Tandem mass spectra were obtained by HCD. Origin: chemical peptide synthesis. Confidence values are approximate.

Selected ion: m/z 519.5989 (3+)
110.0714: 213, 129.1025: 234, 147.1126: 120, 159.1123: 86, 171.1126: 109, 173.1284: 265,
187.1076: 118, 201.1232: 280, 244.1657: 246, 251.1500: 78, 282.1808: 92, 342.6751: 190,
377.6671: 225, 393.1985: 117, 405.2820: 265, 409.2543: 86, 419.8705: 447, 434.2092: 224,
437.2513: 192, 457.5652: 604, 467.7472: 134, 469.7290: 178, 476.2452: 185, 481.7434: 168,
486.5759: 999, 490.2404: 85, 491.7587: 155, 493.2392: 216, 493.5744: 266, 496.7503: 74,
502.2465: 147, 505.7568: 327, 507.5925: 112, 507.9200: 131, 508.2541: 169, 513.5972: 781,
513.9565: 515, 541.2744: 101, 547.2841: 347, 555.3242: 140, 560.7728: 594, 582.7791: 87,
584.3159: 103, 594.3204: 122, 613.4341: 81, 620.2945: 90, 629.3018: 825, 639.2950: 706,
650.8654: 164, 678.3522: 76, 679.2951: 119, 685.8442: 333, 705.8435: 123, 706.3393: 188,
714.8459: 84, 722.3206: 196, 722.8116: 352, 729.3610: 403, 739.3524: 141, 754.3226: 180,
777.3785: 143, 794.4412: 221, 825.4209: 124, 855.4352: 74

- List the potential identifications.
  VSLHFTSTHATNNK
Certainty: very strong
Competing matches: none found

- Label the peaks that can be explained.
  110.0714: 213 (immonium H), 129.1025: 234 (y1-H2O), 147.1126: 120 (y1), 159.1123: 86 (a2), 171.1126: 109 (unassigned), 173.1284: 265 (unassigned),
187.1076: 118 (b2), 201.1232: 280 (unassigned), 244.1657: 246 (unassigned), 251.1500: 78 (unassigned), 282.1808: 92 (b3-H2O), 342.6751: 190 (y6²⁺),
377.6671: 225 (unassigned), 393.1985: 117 (y7²⁺), 405.2820: 265 (unassigned), 409.2543: 86 (a4), 419.8705: 447 (y11³⁺), 434.2092: 224 (unassigned),
437.2513: 192 (b4), 457.5652: 604 (y12³⁺), 467.7472: 134 (unassigned), 469.7290: 178 (unassigned), 476.2452: 185 (y4), 481.7434: 168 (unassigned),
486.5759: 999 (y13³⁺), 490.2404: 85 (unassigned), 491.7587: 155 (unassigned), 493.2392: 216 (unassigned), 493.5744: 266 (unassigned), 496.7503: 74 (b9-H2O²⁺),
502.2465: 147 (unassigned), 505.7568: 327 (b9²⁺), 507.5925: 112 (unassigned), 507.9200: 131 (unassigned), 508.2541: 169 (unassigned), 513.5972: 781 (parent-H2O³⁺),
513.9565: 515 (unassigned), 541.2744: 101 (b10²⁺), 547.2841: 347 (y5), 555.3242: 140 (unassigned), 560.7728: 594 (y10²⁺), 582.7791: 87 (unassigned),
584.3159: 103 (b5), 594.3204: 122 (unassigned), 613.4341: 81 (unassigned), 620.2945: 90 (y11-H2O²⁺), 629.3018: 825 (y11²⁺), 639.2950: 706 (unassigned),
650.8654: 164 (unassigned), 678.3522: 76 (unassigned), 679.2951: 119 (unassigned), 685.8442: 333 (y12²⁺), 705.8435: 123 (b13²⁺), 706.3393: 188 (b13²⁺+i),
714.8459: 84 (unassigned), 722.3206: 196 (unassigned), 722.8116: 352 (unassigned), 729.3610: 403 (y13²⁺), 739.3524: 141 (unassigned), 754.3226: 180 (unassigned),
777.3785: 143 (unassigned), 794.4412: 221 (unassigned), 825.4209: 124 (unassigned), 855.4352: 74 (b8-H2O)